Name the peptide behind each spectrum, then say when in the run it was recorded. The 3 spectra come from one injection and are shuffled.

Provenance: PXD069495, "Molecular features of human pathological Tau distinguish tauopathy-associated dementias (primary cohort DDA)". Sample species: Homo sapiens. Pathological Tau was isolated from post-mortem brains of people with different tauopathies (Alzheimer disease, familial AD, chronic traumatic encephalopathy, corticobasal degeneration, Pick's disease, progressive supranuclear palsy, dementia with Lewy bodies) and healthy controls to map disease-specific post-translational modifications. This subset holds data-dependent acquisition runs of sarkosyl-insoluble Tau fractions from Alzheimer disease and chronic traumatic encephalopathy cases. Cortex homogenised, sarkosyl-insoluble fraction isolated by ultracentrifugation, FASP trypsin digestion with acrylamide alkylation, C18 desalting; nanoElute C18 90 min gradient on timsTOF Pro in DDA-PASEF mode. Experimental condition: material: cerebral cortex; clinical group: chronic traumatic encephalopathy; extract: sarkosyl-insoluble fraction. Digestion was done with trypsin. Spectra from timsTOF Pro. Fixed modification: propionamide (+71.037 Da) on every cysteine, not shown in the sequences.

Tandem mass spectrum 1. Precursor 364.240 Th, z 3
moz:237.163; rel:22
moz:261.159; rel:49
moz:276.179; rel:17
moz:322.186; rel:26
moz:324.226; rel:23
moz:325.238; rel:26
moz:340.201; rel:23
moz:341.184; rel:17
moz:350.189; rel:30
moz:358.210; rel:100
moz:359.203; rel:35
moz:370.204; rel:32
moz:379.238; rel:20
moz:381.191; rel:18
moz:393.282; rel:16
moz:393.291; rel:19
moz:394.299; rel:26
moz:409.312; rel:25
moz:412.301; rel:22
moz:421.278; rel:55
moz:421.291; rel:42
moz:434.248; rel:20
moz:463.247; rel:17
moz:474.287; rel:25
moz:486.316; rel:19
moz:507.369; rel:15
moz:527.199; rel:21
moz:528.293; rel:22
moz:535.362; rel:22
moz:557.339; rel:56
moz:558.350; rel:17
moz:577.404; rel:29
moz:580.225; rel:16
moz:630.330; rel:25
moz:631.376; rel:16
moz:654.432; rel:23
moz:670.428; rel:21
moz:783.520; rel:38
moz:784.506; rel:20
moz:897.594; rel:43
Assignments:
y2 +NK: 261.159
y3 +P: 358.210
y5 +AK: 557.339
y6 +I: 670.428
y7 +L: 783.520
b4: 421.278
y3-18: 340.201
y3-17: 341.184
Rank 1: PPLLIAKPNK, probability 0.98
Recorded at 28.0 min

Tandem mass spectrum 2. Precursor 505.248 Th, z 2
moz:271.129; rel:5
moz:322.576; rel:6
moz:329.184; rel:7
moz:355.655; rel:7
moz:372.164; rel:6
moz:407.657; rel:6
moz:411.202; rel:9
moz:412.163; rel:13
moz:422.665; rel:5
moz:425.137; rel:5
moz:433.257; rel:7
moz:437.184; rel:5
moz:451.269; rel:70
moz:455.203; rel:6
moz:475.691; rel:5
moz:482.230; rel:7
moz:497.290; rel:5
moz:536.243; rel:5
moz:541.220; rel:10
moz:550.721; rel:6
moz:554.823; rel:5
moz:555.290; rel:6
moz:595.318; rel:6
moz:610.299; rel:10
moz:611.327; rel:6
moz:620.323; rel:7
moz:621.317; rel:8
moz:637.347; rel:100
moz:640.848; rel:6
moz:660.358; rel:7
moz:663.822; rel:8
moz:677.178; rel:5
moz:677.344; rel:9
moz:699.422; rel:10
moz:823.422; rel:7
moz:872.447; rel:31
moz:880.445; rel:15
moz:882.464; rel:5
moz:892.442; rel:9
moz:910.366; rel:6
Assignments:
y3 +YIR: 451.269
y4 +W: 637.347
y5 +W: 823.422
y6 +G: 880.445
y3-18: 433.257
y4-17: 620.323
b4-18: 541.220
Rank 1: EGWWYIR, probability 0.99
Recorded at 65.4 min

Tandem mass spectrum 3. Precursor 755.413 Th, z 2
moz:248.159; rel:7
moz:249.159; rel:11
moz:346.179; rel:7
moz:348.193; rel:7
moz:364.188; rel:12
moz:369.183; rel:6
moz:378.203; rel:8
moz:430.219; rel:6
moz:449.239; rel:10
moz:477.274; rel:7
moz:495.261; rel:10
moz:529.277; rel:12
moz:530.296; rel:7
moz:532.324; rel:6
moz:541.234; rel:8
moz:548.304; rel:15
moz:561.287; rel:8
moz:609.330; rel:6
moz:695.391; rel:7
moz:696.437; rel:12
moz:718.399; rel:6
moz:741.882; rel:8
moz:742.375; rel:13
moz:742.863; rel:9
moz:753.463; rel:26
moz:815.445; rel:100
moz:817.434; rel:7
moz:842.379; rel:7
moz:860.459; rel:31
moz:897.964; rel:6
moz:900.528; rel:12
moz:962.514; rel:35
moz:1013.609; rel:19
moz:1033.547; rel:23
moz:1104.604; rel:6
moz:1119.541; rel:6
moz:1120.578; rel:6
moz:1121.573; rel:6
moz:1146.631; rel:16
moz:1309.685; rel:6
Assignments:
y4: 532.324
y6 +GE: 718.399
y7 +P: 815.445
y8 +F: 962.514
y9 +A: 1033.547
y10 +L: 1146.631
y11 +Y: 1309.685
b3 +VTY: 364.188
b4 +L: 477.274
b5 +A: 548.304
b3-18: 346.179
b5-18: 530.296
internal YLA: 348.193
internal TYL: 378.203
internal TYLA: 449.239
internal YLAF: 495.261
Rank 1: VTYLAFPGEMLLR, probability 0.99
Recorded at 92.7 min